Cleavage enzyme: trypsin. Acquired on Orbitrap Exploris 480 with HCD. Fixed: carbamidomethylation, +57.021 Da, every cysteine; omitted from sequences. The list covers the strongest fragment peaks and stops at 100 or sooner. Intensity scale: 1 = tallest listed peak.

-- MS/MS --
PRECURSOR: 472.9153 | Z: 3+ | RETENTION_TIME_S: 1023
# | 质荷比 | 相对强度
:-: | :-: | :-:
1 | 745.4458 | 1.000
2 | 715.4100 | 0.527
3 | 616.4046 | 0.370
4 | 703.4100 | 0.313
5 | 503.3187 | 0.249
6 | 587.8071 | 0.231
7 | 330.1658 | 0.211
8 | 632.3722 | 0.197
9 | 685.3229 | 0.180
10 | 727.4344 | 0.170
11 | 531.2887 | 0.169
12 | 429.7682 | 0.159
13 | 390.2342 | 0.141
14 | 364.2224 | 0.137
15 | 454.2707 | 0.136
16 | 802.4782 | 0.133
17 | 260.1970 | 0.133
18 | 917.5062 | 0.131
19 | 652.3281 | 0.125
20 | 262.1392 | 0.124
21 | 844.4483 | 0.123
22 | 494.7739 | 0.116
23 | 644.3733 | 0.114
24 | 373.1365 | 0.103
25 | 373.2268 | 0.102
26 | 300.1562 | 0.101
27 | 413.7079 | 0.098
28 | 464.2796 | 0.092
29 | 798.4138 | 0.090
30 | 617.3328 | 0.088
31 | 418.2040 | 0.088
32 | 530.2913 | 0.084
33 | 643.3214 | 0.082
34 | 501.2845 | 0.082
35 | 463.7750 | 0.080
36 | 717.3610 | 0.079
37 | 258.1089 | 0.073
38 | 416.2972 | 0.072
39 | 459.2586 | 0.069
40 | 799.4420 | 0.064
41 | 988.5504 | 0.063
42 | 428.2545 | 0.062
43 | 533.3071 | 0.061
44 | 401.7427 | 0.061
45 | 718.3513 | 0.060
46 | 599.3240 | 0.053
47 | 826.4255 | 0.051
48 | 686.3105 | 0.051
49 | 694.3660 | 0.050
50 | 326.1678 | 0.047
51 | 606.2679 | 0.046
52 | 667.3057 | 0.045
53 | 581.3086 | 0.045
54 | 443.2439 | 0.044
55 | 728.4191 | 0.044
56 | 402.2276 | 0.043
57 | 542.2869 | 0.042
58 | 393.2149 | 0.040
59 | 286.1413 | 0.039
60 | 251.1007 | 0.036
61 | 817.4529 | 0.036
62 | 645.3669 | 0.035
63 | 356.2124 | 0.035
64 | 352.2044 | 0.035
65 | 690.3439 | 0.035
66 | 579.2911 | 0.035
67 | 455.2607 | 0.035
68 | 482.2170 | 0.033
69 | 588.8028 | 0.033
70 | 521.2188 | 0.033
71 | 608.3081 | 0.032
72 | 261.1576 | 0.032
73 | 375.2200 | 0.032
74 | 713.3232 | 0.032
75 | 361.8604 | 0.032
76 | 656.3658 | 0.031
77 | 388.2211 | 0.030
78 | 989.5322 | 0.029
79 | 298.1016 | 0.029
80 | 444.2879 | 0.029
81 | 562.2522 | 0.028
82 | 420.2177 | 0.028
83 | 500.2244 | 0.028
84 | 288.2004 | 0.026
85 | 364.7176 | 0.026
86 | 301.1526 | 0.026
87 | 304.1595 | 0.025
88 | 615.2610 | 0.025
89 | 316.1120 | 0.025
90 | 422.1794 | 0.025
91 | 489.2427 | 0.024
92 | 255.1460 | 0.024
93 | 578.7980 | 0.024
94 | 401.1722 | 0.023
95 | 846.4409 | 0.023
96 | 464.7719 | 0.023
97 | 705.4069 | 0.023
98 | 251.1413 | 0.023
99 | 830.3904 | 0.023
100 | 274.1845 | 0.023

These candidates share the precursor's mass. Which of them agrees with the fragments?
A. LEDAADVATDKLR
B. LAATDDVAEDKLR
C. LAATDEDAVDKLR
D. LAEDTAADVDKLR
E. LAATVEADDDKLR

The answer is A, LEDAADVATDKLR. In terms of matched b and y ions, the counts are 15 for A, 3 for B, 3 for C, 5 for D and 4 for E.

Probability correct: 99%
What each peak is:
m/z 258.1089: int(DAA)
m/z 286.1413: int(ADV)
m/z 288.2004: y(2)
m/z 298.1016: int(EDA-H2O)
m/z 316.1120: int(EDA)
m/z 330.1658: a(3)
m/z 352.2044: y(6)^2+
m/z 373.1365: int(DAAD)
m/z 401.7427: y(7)^2+
m/z 416.2972: y(3)
m/z 459.2586: y(8)^2+
m/z 494.7739: y(9)^2+
m/z 530.2913: y(10)^2+
m/z 578.7980: y(11)-H2O^2+
m/z 579.2911: y(11)-NH3^2+
m/z 587.8071: y(11)^2+
m/z 615.2610: b(6)
m/z 632.3722: y(5)
m/z 643.3214: y(12)-H2O^2+
m/z 652.3281: y(12)^2+
m/z 703.4100: y(6)
m/z 802.4782: y(7)
m/z 917.5062: y(8)
m/z 988.5504: y(9)
Apparently also in the isolation window: SLELLKDK, charge 2, m/z 473.28; its peaks: y(2) 262.1392, y(3) 390.2342, y(4) 503.3187, y(5) 616.4046, y(6) 745.4458